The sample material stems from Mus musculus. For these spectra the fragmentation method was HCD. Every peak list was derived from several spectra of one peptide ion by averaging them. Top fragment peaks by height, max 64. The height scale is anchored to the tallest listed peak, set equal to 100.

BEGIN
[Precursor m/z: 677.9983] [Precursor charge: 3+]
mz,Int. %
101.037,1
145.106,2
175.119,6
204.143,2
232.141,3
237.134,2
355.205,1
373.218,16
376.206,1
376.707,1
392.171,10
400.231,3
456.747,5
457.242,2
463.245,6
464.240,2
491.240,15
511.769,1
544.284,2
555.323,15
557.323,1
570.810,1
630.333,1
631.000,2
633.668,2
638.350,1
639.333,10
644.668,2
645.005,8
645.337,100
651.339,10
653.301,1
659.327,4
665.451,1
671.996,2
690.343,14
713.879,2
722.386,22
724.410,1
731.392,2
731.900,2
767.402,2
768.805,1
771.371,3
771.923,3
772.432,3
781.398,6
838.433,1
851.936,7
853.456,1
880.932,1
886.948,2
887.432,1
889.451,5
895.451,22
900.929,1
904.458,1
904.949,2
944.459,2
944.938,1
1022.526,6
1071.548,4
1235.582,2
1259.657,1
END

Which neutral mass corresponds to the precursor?
With 1.00728 as the proton mass, (m/z − 1.00728) × 3 = 2030.973 Da.

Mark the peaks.
145.106: intact tag; 175.119: y1; 204.143: a1; 232.141: b1; 355.205: y3-H2O; 373.218: y3; 392.171: b2; 456.747: b7^2; 457.242: b7^2 isotope; 463.245: a3; 491.240: b3; 511.769: y10-H3PO4^2; 555.323: y5-H3PO4; 638.350: y12-H3PO4^2; 645.337: precursor-H3PO4^3; 653.301: y5; 659.327: b5; 671.996: precursor-H2O^3; 690.343: b12^2; 722.386: y14-H3PO4^2; 767.402: y7-H3PO4; 771.371: y14^2; 771.923: y15-H3PO4^2; 772.432: y15-H3PO4^2 isotope; 781.398: b14-H3PO4^2; 838.433: y8-H3PO4; 851.936: y16-H3PO4^2; 895.451: b7-NH3; 900.929: y16^2; 1022.526: y10-H3PO4

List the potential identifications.
[iTRAQ4plex]-SC[Carbamidomethyl]VPAPRPSAPDLS[Phospho]PTR, probability 0.99

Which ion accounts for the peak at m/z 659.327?
mz=659.327; ion=b5; description=the first 5 residues (SCVPA), charge 1+

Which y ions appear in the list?
y1, y3, y5, y14 and y16.

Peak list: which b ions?
b1, b2, b3, b5, b7 and b12.